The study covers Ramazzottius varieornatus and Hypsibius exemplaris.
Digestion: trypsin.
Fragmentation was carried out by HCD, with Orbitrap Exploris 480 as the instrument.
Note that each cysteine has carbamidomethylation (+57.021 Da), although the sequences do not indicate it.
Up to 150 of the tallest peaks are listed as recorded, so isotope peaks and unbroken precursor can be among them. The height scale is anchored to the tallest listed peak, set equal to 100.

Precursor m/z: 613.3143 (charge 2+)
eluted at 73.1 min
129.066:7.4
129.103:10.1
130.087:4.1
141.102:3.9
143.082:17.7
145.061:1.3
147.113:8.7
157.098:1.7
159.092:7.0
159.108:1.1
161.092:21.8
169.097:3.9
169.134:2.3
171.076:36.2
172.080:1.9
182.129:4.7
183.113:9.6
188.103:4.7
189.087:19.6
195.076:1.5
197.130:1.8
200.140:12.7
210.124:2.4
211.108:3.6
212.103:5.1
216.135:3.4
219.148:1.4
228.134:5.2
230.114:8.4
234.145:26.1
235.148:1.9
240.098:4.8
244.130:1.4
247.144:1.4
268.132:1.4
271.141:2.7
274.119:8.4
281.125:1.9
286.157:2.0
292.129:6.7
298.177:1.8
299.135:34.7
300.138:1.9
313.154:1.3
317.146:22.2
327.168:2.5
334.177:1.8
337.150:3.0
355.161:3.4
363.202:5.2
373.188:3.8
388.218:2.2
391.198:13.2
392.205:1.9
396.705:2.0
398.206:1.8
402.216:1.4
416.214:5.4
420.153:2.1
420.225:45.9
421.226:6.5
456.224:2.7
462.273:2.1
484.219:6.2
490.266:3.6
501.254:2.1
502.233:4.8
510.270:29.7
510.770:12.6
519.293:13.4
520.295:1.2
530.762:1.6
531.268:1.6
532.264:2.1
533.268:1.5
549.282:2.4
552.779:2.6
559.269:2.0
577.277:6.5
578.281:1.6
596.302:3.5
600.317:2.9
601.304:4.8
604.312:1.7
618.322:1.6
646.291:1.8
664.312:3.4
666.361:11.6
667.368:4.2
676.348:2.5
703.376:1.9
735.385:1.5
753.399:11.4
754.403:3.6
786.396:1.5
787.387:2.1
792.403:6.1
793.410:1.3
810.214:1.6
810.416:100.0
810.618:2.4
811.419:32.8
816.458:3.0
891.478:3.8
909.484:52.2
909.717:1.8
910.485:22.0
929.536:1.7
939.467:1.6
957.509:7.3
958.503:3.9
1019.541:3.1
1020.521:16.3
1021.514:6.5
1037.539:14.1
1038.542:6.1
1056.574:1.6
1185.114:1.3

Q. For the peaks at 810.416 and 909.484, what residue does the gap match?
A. The gap amounts to 99.068; the matching residue is valine (V) at residue mass 99.068.

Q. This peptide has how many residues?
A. A total of 11 residues.

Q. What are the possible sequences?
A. STQVGSFVWSK
Reliability: 0.99

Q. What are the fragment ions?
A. y1 = 147.113; y2 = 234.145; y3 = 420.225; y4 = 519.293; y5 = 666.361; y6 = 753.399; y7 = 810.416; y8 = 909.484; y9 = 1037.539; b2 = 189.087; b3 = 317.146; b4 = 416.214; y1-H2O = 129.103; y1-NH3 = 130.087; y2-H2O = 216.135; y3-H2O = 402.216; y6-H2O = 735.385; y7-H2O = 792.403; y7-H2O++ = 396.705; y8-H2O = 891.478; y9-H2O = 1019.541; y9-NH3 = 1020.521; y9-H2O++ = 510.270; b2-H2O = 171.076; b3-H2O = 299.135; b4-H2O = 398.206; a2 = 161.092; a4 = 388.218; p-H2O++ = 604.312; internal GS = 145.061; internal VG = 157.098; internal QV-CO = 200.140; internal TQ-H2O = 212.103; internal FV-CO = 219.148; internal QV = 228.134; internal TQ = 230.114; internal VGS = 244.130; internal FV = 247.144; internal WS = 274.119; internal VW = 286.157; internal GSF = 292.129; internal SFV = 334.177; internal VWS = 373.188; internal VGSF = 391.198; imm. W = 159.092; b2-H2O 13C = 172.080; y2 13C = 235.148; b3-H2O 13C = 300.138; internal VGSF 13C = 392.205; y3 13C = 421.226; y9-H2O++ 13C = 510.770; y4 13C = 520.295; y5 13C = 667.368; y6 13C = 754.403; y7-H2O 13C = 793.410; y7 13C = 811.419; y8 13C = 910.485; y9 13C = 1038.542

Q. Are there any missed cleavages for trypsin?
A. It has none.

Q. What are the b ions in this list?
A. b2, b3 and b4.